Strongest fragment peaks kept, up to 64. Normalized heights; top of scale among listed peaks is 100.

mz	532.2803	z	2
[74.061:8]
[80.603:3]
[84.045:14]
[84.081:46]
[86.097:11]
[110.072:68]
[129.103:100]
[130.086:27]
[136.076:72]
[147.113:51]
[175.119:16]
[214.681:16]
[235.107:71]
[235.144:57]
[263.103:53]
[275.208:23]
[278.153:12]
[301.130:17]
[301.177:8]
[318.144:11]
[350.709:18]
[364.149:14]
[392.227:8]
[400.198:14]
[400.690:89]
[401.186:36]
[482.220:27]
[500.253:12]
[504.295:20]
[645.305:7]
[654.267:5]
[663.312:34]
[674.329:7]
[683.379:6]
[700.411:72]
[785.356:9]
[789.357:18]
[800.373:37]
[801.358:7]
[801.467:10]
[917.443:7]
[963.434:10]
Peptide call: DFTPGRDKK (very strong)
Formula: C46H74N14O15; Precursor error: +0.2 ppm; Explained intensity: 47%; Cleavages seen: 5 of 8; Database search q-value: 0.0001; From protein: E3 ubiquitin-protein ligase RBBP6 (Rbbp6, P97868); Observed mass: 1062.546 Da; Order taken from the database: D1-F2, P4-R6
Fragment annotation: 129.103 = y1-H2O | 700.411 = y6 | 235.107 = a2 | 263.103 = b2 | 147.113 = y1 | 84.081 = K-NH3 immonium | 130.086 = y1-NH3 | 275.208 = y2 | 350.709 = y6^2 | 789.357 = b7 | 364.149 = b3 | 801.467 = y7 | 74.061 = T immonium | 392.227 = y7-H2O^2 | 674.329 = b6 | 917.443 = b8 | 683.379 = y6-NH3

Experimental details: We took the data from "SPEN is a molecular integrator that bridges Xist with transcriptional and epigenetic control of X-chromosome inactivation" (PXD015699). Source organism: Mus musculus. Recorded for this sample: material: nuclear extract; extract: GFP-trap immunoprecipitate. Digestion of the proteins employed trypsin. Instrument: Q Exactive HF-X, HCD.